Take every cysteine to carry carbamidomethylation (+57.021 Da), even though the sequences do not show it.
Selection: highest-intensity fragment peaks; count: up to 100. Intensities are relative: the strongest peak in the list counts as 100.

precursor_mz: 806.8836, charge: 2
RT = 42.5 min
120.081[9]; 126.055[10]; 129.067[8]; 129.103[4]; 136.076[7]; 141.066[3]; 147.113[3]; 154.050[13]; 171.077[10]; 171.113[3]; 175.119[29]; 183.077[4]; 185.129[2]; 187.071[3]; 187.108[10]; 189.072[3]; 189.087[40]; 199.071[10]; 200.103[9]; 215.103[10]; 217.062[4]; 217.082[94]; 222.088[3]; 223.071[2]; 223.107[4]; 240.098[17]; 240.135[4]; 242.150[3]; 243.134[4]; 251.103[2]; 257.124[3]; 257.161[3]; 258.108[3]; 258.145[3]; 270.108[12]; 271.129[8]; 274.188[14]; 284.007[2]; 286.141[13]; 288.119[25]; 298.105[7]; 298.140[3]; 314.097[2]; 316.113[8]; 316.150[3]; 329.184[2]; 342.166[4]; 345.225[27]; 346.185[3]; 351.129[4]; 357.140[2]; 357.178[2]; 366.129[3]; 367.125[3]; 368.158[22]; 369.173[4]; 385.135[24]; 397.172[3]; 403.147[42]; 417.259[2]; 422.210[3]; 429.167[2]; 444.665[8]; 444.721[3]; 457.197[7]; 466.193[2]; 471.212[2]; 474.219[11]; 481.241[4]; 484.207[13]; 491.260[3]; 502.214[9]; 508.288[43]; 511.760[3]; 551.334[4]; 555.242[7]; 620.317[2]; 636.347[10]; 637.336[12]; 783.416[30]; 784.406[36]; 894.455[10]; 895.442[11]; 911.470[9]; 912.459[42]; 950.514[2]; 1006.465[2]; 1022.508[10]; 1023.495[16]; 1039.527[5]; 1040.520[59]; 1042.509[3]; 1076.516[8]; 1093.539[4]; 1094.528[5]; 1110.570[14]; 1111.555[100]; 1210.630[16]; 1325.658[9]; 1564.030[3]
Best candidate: SEADVAQQFQ[Deamidated]YAVR
Confidence in the match: tentative
Not ruled out: SEADVAQQ[Deamidated]FQYAVR - tentative
Same sequence; the site is what is uncertain.
Ions assigned, taking the likeliest candidate: 175.12 [y1] | 274.19 [y2] | 345.23 [y3] | 508.29 [y4] | 637.34 [y5] | 784.41 [y6] | 912.46 [y7] | 1040.52 [y8] | 1111.56 [y9] | 1210.63 [y10] | 1325.66 [y11] | 217.08 [b2] | 288.12 [b3] | 403.15 [b4] | 502.21 [b5] | 257.16 [y2-NH3] | 491.26 [y4-NH3] | 1023.50 [y8-NH3] | 1094.53 [y9-NH3] | 199.07 [b2-H2O] | 270.11 [b3-H2O] | 385.14 [b4-H2O] | 484.21 [b5-H2O] | 555.24 [b6-H2O] | 189.09 [a2] | 474.22 [a5] | 171.11 [internal-VA] | 187.07 [internal-AD] | 187.11 [internal-DV-CO] | 200.10 [internal-AQ] | 215.10 [internal-DV] | 257.12 [internal-QQ] | 286.14 [internal-ADV] | 298.11 [internal-EAD-H2O] | 316.11 [internal-EAD] | 357.18 [internal-ADVA] | 120.08 [immonium F] | 136.08 [immonium Y]

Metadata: Source species: Homo sapiens. Enzyme: trypsin. Fragmentation was done with HCD.